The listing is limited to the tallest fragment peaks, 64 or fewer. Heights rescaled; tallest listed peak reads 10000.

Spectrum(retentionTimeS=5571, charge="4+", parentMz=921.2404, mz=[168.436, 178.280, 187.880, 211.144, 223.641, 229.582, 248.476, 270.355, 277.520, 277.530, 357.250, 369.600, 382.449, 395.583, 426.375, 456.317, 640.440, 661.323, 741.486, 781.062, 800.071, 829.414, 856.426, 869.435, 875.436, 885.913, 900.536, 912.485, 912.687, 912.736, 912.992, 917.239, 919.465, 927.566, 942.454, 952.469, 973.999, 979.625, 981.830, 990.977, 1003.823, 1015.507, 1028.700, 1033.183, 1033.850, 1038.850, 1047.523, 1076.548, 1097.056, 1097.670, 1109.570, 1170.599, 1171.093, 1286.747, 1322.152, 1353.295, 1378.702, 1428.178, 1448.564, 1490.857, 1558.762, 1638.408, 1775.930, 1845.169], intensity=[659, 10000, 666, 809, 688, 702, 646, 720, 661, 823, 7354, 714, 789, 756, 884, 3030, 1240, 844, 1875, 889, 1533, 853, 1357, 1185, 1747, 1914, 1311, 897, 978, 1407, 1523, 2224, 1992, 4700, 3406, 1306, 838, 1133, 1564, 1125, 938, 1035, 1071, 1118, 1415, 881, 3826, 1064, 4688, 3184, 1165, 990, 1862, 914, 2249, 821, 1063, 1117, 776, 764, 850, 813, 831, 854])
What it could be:
- KLADALGITDEDFHEDLPIVFGSTGIWTAIVPLK (90%)
Modifications: none
Intensity explained: 38%
Backbone bonds with an ion: 12 of 33
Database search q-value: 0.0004
Species: Bacillus subtilis
Neutral mass: 3680.932 Da
Fragment assignments: y_3 = 357.250; y_4 = 456.317; y_6 = 640.440; y_7 = 741.486; b_16 2+ = 885.913; y_8 = 927.566; b_17 2+ = 942.454; b_18 2+ = 990.977; b_19 2+ = 1047.523; b_20 2+ = 1097.056; y_10 = 1097.670; b_21 2+ = 1170.599; b_21 2+ 13C = 1171.093

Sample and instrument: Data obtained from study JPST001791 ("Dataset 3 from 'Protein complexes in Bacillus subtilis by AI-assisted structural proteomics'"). This one is from Bacillus subtilis subsp. subtilis str. 168. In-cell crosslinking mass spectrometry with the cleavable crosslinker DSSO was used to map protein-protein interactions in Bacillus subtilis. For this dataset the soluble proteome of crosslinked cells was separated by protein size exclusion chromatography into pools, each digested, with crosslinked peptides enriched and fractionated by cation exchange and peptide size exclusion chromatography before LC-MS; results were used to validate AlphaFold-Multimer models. Recorded for this sample: strain: 168; material: cells, soluble proteome; treatment: in-cell crosslinking with DSSO; extract: crosslinked peptides enriched by cation exchange and size exclusion chromatography. Proteolysis: trypsin. The instrument was Orbitrap Fusion Lumos.